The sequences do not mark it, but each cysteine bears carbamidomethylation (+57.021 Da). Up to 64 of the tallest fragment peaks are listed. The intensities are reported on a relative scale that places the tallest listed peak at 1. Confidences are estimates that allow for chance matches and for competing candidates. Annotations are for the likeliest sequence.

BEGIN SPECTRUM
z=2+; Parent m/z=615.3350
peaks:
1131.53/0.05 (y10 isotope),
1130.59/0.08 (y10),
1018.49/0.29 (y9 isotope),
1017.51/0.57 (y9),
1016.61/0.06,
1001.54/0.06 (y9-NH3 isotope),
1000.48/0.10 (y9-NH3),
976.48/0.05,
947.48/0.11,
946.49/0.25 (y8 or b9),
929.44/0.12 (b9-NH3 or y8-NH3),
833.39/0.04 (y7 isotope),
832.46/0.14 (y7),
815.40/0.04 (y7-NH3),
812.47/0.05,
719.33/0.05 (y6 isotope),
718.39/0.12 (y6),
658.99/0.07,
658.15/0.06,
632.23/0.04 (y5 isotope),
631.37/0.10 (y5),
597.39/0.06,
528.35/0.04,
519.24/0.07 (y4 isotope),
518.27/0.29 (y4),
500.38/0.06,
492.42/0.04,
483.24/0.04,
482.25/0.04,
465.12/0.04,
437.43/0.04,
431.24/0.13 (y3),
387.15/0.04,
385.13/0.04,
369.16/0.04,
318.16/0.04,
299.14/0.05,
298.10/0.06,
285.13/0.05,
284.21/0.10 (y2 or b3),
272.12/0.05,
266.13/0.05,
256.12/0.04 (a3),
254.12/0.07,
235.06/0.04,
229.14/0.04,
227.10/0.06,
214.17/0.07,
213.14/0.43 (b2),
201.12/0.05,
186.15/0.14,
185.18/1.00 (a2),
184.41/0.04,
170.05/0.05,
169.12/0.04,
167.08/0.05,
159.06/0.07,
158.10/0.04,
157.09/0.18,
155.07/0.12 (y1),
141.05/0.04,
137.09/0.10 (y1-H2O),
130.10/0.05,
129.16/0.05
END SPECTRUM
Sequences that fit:
  VLANNSLSFEK(+8.01)	almost certain, 99%
Calculated monoisotopic mass: 1228.6543 Da | Matched intensity: 66% | Bond coverage: 8 of 10 | Organism: Homo sapiens | Observed mass: 1228.655 Da | Residues the ladder does not order: A3-N4, F9-E10

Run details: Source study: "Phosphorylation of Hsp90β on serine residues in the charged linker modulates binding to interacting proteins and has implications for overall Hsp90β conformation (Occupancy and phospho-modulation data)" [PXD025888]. The sample derives from Homo sapiens. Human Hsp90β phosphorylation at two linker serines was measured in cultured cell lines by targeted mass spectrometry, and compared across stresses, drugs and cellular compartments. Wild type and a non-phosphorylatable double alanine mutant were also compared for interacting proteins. Source instrument: Orbitrap Fusion. Low-resolution MS/MS; allow 0.5 m/z on fragment masses.